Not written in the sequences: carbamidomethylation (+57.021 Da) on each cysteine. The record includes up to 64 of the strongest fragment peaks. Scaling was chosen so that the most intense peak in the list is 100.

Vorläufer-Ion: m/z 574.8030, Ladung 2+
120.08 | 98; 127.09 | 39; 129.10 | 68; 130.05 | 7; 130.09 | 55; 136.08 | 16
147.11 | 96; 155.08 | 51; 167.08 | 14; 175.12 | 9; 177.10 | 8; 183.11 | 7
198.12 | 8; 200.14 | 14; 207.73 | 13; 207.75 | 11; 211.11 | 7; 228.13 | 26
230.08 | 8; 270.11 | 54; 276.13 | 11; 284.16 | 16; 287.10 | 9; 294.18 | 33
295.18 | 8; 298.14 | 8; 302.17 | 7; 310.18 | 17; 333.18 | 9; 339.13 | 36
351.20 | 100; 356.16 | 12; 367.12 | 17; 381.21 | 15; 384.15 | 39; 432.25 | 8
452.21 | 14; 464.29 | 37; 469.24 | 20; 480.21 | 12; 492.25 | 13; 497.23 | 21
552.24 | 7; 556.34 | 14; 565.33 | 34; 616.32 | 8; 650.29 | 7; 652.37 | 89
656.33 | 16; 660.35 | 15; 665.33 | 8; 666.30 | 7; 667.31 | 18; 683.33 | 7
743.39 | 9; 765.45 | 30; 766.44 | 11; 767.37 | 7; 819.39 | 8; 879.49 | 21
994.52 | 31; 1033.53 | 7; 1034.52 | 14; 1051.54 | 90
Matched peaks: y(1) 147.11, y(2) 294.18, y(3) 351.20, y(4) 464.29, y(5) 565.33, y(6) 652.37, y(7) 765.45, y(8) 879.49, y(9) 994.52, y(10) 1051.54, b(2) 155.08, b(3) 270.11, b(4) 384.15, b(5) 497.23, y(1)-H2O 129.10, y(1)-NH3 130.09, y(10)-H2O 1033.53, y(10)-NH3 1034.52, b(4)-NH3 367.12, b(5)-NH3 480.21, b(7)-H2O 667.31, a(2) 127.09, a(4) 356.16, a(5) 469.24, internal NL-CO 200.14, internal NL 228.13, internal DN 230.08, internal LST-H2O 284.16, internal GDN 287.10, internal LST 302.17, imm. F 120.08
Candidate sequences:
1. PGDNLSTIGFK: secure, 99%
PTMs: none
Theoretical neutral mass: 1147.5873 Da
Error: +3.6 ppm
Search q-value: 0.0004

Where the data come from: The proteins were cleaved with trypsin. Precursors were fragmented using HCD; instrument: Q Exactive.